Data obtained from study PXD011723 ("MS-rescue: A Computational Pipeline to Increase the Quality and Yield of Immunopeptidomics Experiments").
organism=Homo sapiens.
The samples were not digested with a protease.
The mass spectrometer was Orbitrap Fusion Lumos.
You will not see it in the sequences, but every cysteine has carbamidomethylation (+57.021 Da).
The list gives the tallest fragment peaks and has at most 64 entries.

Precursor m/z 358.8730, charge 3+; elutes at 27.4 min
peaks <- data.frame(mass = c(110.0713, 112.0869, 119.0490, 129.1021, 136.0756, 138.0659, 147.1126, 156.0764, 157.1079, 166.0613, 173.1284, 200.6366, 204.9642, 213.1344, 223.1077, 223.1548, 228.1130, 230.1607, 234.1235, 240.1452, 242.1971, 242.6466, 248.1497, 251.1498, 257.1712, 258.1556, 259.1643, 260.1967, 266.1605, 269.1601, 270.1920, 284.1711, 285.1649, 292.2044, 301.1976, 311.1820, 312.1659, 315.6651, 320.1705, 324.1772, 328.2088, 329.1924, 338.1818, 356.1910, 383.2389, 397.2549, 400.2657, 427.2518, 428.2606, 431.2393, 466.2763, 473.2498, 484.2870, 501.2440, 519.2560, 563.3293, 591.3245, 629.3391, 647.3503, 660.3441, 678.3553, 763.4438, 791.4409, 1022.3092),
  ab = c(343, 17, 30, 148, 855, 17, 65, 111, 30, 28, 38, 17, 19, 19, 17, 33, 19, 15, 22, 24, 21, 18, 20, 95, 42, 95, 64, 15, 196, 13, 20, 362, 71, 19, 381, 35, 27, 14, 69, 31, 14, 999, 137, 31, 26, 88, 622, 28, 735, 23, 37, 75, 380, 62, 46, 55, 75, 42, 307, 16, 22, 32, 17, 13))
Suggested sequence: RTAVYSLHK (high, 99%)
Theoretical neutral mass: 1073.5982 Da | Mass error: -0.9 ppm
Ions assigned:
y1: 147.1126
y2: 284.1711
y3: 397.2549
y4: 484.2870
y4++: 242.6466
y5: 647.3503
y5++: 324.1772
b2: 258.1556
b3: 329.1924
b4: 428.2606
b5: 591.3245
b6: 678.3553
b7: 791.4409
y1-H2O: 129.1021
y2-H2O: 266.1605
y4-H2O: 466.2763
y5-H2O: 629.3391
y5-NH3++: 315.6651
b2-H2O: 240.1452
b3-H2O: 311.1820
b3-NH3: 312.1659
b6-H2O: 660.3441
a2: 230.1607
a3: 301.1976
a4: 400.2657
a5: 563.3293
a7: 763.4438
internal LH-CO: 223.1548
internal LH: 251.1498
internal SLH-H2O: 320.1705
internal SLH: 338.1818
internal YSLH: 501.2440
immonium H: 110.0713
immonium R-NH3: 112.0869
immonium Y: 136.0756